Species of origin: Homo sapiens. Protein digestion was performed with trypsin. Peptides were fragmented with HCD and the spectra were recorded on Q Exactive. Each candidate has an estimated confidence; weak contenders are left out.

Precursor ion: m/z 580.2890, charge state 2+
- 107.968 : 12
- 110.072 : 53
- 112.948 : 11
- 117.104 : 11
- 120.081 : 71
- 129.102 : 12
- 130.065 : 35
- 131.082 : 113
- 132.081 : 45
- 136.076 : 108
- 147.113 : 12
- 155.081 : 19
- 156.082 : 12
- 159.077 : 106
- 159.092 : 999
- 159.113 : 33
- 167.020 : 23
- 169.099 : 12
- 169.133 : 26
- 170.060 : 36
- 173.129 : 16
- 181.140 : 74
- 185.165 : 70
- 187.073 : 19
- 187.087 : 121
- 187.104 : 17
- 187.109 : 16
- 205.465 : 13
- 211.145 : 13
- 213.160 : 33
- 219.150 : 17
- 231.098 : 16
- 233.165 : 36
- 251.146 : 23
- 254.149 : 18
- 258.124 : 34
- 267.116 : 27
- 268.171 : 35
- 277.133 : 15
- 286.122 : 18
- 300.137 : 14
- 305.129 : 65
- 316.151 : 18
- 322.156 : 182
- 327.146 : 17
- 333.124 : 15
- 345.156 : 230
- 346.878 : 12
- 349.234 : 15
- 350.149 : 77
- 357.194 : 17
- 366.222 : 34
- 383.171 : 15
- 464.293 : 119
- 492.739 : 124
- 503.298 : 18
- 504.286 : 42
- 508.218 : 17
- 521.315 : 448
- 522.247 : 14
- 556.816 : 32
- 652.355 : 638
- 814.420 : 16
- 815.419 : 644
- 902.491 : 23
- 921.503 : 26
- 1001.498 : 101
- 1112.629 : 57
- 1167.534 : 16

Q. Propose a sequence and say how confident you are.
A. SAWYMGPVSR(+6)
Match confidence: firm, 99%
Alternatives: none

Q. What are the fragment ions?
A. [(131.082, "a2"), (136.076, "immonium Y"), (155.081, "int. GP"), (159.077, "b2"), (159.092, "immonium W"), (159.113, "int. VS-CO"), (169.099, "int. VS-H2O"), (181.140, "y1"), (187.109, "int. VS"), (251.146, "y2-NH3"), (254.149, "int. GPV"), (258.124, "int. AW"), (268.171, "y2"), (286.122, "int. MGP"), (322.156, "int. WY-CO"), (327.146, "b3-H2O"), (345.156, "b3"), (350.149, "int. WY"), (464.293, "y4"), (492.739, "y8-NH3²⁺"), (504.286, "y5-NH3"), (508.218, "b4"), (521.315, "y5"), (652.355, "y6"), (815.419, "y7"), (1001.498, "y8")]

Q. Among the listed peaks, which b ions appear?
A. b2, b3 and b4.

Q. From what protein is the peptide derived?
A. Crk-like protein (CRKL, P46109), residues 12 to 21.

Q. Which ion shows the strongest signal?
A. The identity of the m/z 159.092 peak is immonium W: the immonium ion of tryptophan.